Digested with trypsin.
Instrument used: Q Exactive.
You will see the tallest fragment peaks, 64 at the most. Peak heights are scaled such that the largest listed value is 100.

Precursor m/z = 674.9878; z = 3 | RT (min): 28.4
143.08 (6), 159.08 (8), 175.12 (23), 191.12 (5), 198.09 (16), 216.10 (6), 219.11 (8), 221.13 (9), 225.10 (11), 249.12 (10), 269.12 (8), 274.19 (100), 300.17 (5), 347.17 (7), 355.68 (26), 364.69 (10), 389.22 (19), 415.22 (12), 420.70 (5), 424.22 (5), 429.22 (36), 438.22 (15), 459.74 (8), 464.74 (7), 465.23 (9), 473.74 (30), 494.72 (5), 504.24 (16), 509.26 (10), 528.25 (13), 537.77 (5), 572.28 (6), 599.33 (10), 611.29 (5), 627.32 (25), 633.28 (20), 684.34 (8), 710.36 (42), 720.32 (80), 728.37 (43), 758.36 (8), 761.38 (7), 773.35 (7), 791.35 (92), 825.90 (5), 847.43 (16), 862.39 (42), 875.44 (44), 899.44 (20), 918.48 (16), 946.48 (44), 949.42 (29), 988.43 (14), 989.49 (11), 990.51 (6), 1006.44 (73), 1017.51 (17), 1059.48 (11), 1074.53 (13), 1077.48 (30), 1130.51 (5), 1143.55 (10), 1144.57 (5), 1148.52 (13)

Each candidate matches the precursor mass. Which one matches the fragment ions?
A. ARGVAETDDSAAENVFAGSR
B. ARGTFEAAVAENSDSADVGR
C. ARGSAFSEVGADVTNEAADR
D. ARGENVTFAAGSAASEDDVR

Selected: D, ARGENVTFAAGSAASEDDVR. b and y ions matched to peaks: 2 for A, 1 for B, 4 for C and 24 for D.

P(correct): 99%
Peak labels: {"175.12": "y1", "274.19": "y2", "389.22": "y3", "504.24": "y4", "633.28": "y5", "720.32": "y6", "791.35": "y7", "862.39": "y8", "949.42": "y9", "1006.44": "y10", "1077.48": "y11", "1148.52": "y12", "528.25": "b5", "627.32": "b6", "728.37": "b7", "364.69": "b7^2", "875.44": "b8", "438.22": "b8^2", "946.48": "b9", "473.74": "b9^2", "1017.51": "b10", "509.26": "b10^2", "1074.53": "b11", "537.77": "b11^2", "773.35": "y7-H2O", "988.43": "y10-H2O", "494.72": "y10-H2O^2", "1059.48": "y11-H2O", "1130.51": "y12-H2O", "710.36": "b7-H2O", "355.68": "b7-H2O^2", "429.22": "b8-H2O^2", "464.74": "b9-H2O^2", "465.23": "b9-NH3^2", "1143.55": "b12-H2O", "572.28": "b12-H2O^2", "599.33": "a6", "918.48": "a9", "143.08": "int. AA", "159.08": "int. SA", "191.12": "int. FA-CO", "198.09": "int. AGS-H2O", "216.10": "int. AGS", "219.11": "int. FA", "221.13": "int. TF-CO", "249.12": "int. TF", "347.17": "int. FAAG"}